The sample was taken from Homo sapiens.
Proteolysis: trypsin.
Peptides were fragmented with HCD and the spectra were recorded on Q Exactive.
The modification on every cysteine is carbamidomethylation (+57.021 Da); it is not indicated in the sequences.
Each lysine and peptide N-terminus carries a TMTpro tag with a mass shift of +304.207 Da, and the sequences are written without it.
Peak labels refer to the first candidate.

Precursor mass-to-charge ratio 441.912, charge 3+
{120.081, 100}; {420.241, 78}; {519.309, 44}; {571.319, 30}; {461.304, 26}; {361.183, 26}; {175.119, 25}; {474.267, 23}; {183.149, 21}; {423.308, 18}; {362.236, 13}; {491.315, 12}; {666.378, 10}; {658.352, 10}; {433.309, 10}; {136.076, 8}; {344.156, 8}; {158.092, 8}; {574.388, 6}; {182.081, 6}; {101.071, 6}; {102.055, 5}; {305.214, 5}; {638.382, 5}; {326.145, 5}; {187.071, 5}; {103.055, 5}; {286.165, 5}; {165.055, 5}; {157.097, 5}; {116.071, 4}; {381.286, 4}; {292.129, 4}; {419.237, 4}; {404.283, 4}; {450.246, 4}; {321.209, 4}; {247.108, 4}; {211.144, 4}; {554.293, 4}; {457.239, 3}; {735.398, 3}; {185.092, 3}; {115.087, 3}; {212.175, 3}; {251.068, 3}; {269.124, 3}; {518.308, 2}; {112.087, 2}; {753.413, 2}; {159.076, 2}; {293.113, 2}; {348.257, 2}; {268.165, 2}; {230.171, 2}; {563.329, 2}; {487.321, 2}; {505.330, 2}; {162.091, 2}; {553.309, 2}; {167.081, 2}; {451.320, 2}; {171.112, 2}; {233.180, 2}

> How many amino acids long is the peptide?
Residue count: 9.

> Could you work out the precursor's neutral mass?
By the relation M = (m/z − 1.00728) × 3, M is 1322.714 Da.

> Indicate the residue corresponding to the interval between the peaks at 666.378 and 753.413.
The spacing comes out at 87.035. That corresponds to serine (S), residue mass 87.032.

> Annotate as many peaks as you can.
175.119,y1
361.183,y3
474.267,y4
571.319,y5
286.165,y5(2+)
658.352,y6
420.241,b1
519.309,b2
666.378,b3
753.413,b4
158.092,y1-17
344.156,y3-17
457.239,y4-17
553.309,y5-18
554.293,y5-17
735.398,b4-18
491.315,a2
638.382,a3
157.097,internal SP-28
159.076,internal GE-28
167.081,internal SP-18
171.112,internal IG
183.149,internal PI-28
185.092,internal SP
187.071,internal GE
211.144,internal PI
268.165,internal PIG
102.055,imm. E
112.087,imm. R-17
120.081,imm. F
305.214,whole tag

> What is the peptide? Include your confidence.
  DVFSPIGER [99%]

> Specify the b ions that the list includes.
b1, b2, b3 and b4.